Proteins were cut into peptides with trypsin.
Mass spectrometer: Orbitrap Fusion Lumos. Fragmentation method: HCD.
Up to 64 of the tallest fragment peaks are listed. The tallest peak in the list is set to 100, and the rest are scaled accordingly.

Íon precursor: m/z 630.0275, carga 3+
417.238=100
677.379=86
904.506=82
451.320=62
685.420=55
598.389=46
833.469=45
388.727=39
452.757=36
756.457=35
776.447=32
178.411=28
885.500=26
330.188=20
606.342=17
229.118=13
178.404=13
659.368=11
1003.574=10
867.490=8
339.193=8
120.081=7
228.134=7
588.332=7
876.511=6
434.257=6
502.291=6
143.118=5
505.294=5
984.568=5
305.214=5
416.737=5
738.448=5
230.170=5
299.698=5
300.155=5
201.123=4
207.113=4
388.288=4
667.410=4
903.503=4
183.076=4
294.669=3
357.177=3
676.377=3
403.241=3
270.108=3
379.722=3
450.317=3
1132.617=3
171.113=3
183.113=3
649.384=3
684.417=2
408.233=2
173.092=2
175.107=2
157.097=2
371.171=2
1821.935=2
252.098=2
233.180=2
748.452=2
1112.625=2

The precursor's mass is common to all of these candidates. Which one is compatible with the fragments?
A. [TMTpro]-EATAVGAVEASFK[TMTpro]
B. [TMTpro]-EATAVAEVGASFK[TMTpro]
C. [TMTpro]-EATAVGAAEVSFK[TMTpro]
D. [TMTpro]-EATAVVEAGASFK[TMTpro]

[TMTpro]-EATAVGAVEASFK[TMTpro], labeled A.

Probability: 99%
Peaks accounted for: 120.081 (imm(F)), 143.118 (int. AV-28), 157.097 (int. VG), 171.113 (int. AV), 173.092 (int. AT), 201.123 (int. VE-28), 228.134 (int. AVG), 229.118 (int. VE), 299.698 (y(2)(2+)), 300.155 (int. AVE), 305.214 (intact tag), 357.177 (int. GAVE), 434.257 (b(1)), 451.320 (y(1)), 505.294 (b(2)), 588.332 (b(3)-18), 598.389 (y(2)), 606.342 (b(3)), 649.384 (a(4)), 659.368 (b(4)-18), 667.410 (y(3)-18), 677.379 (b(4)), 685.420 (y(3)), 738.448 (y(4)-18), 748.452 (a(5)), 756.457 (y(4)), 776.447 (b(5)), 833.469 (b(6)), 867.490 (y(5)-18), 876.511 (a(7)), 885.500 (y(5)), 904.506 (b(7)), 984.568 (y(6)), 1003.574 (b(8)), 1112.625 (y(8)), 1132.617 (b(9))